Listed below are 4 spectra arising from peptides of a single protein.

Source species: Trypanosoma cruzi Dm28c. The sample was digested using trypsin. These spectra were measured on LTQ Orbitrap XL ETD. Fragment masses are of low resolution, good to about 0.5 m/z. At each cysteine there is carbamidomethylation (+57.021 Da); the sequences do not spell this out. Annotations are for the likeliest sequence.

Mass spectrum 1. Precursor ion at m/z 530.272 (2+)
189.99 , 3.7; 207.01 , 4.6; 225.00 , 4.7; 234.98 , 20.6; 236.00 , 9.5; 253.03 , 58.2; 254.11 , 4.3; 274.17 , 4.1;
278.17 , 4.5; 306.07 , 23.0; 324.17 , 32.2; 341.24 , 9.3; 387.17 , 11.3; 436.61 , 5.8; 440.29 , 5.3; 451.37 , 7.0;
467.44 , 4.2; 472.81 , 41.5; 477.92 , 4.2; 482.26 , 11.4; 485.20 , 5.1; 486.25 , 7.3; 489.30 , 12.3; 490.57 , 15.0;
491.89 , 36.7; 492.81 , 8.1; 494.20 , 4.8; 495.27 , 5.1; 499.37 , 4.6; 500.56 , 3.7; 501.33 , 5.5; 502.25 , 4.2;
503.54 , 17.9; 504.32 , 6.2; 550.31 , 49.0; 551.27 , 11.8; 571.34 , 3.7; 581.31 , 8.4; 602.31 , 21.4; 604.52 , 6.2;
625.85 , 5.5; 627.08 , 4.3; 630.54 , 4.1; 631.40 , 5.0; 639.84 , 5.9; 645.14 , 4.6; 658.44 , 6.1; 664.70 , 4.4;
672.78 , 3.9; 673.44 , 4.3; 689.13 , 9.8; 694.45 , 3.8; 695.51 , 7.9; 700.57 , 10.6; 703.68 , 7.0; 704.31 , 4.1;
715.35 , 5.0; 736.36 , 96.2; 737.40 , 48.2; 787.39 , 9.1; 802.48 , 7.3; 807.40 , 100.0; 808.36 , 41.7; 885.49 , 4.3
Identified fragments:
225.00,a(2)
234.98,b(2)-H2O
253.03,b(2)
274.17,y(2)
306.07,b(3)-H2O
324.17,b(3)
387.17,y(3)
472.81,y(7)++
550.31,y(4)
551.27,y(4) isotope
736.36,y(5)
737.40,y(5) isotope
807.40,y(6)
808.36,y(6) isotope
885.49,b(7)
Interpretation: DHAWYIVR
How sure: 99%

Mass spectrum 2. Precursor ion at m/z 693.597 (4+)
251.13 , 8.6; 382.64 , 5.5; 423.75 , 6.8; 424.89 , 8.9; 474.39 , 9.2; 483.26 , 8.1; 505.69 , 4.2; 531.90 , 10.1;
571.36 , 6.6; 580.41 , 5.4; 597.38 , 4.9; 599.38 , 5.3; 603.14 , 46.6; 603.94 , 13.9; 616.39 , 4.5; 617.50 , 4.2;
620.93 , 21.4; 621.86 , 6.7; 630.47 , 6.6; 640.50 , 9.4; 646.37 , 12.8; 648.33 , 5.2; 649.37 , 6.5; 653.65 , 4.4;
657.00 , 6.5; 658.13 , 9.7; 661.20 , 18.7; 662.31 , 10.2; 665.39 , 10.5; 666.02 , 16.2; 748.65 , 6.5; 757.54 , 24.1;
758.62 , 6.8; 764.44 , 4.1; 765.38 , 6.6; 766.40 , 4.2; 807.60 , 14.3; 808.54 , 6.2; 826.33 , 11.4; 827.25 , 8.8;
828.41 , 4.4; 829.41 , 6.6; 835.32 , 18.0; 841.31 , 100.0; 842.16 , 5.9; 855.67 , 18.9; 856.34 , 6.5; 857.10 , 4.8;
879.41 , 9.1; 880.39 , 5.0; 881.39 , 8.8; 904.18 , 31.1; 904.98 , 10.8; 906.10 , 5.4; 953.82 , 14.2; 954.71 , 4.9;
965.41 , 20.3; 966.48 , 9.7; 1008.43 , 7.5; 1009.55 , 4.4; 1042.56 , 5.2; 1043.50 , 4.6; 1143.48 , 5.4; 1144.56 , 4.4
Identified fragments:
251.13,b(2)
483.26,b(9)++
531.90,b(10)++
580.41,b(11)++
603.14,y(16)+++
620.93,b(12)-H2O++
646.37,y(5)-NH3
757.54,y(13)++
764.44,y(6)
841.31,y(23)+++
855.67,y(15)++
879.41,y(7)
880.39,y(7) isotope
904.18,y(16)++
953.82,y(17)++
965.41,b(9)
966.48,b(9) isotope
1042.56,y(8)
1143.48,y(9)
1144.56,y(9) isotope
Interpretation: LHTAGRDDVPPVPTTATYDTEQMKK
How sure: 99%

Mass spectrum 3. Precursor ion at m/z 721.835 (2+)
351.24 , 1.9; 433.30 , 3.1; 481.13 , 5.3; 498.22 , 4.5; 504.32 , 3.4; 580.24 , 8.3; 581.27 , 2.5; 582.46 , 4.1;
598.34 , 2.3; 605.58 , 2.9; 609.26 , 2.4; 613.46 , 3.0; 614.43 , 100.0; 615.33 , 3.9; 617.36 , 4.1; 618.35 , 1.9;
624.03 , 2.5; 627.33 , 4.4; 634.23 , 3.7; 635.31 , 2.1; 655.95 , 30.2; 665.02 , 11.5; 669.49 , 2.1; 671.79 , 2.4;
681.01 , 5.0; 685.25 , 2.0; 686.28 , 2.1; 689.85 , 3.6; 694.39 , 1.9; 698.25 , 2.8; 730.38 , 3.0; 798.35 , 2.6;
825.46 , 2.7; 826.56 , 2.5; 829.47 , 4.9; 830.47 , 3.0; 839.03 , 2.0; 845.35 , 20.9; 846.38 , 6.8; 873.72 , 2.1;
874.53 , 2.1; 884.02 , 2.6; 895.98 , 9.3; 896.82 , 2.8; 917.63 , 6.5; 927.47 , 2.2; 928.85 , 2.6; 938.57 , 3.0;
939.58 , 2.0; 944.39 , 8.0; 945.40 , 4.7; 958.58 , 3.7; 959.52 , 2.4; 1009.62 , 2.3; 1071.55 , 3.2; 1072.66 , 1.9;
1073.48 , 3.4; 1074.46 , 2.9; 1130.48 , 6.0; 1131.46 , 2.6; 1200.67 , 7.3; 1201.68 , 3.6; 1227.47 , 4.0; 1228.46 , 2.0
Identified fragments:
351.24,y(3)
498.22,y(4)
580.24,b(7)-H2O
581.27,b(7)-H2O isotope
598.34,b(7)
609.26,y(5)-H2O
614.43,y(11)++
627.33,y(5)
655.95,y(12)-H2O++
665.02,y(12)++
698.25,y(6)
798.35,b(9)-H2O
845.35,y(7)
846.38,y(7) isotope
944.39,y(8)
945.40,b(10)
1073.48,y(9)
1130.48,y(10)
1131.46,y(10) isotope
1227.47,y(11)
1228.46,y(11) isotope
Interpretation: GGTPGEVFAEM(+15.99)FGK
How sure: 99%

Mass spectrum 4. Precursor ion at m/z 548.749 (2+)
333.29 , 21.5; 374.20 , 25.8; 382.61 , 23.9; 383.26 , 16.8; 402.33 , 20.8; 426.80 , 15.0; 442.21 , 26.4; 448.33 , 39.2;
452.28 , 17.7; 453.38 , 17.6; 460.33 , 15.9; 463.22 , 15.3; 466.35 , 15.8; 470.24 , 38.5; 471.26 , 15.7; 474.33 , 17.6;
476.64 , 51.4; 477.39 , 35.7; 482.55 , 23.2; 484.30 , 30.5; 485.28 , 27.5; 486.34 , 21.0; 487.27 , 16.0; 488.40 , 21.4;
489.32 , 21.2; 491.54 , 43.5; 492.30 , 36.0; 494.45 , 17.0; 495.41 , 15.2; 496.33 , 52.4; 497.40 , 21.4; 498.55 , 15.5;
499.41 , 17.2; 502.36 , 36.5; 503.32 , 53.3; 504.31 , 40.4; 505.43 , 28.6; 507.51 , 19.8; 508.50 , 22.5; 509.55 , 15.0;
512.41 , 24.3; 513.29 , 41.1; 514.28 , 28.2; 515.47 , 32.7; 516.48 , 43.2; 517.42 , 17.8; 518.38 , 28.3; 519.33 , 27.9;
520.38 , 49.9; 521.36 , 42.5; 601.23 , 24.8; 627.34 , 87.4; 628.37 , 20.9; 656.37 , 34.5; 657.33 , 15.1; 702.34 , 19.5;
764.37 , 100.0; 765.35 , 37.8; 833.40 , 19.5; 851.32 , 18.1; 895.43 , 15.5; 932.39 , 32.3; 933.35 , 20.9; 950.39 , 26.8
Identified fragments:
333.29,y(3)
448.33,y(7)++
452.28,b(5)-H2O
470.24,b(5)
471.26,b(5) isotope
496.33,y(4)
497.40,y(4) isotope
520.38,y(9)++
601.23,b(6)
627.34,y(5)
628.37,y(5) isotope
764.37,y(6)
765.35,y(6) isotope
833.40,b(8)-H2O
851.32,b(8)
895.43,y(7)
932.39,b(9)-H2O
933.35,b(9)-H2O isotope
950.39,b(9)
Interpretation: GGSMHMYSVK
How sure: 99%

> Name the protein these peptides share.
Pyruvate dehydrogenase E1 component subunit alpha (TCDM_05264, V5AZ52).

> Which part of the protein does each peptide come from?
LHTAGRDDVPPVPTTATYDTEQMKK (25-49), DHAWYIVR (106-113), GGTPGEVFAEMFGK (114-127), GGSMHMYSVK (136-145).

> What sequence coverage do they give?
57 out of 378 residues (15%).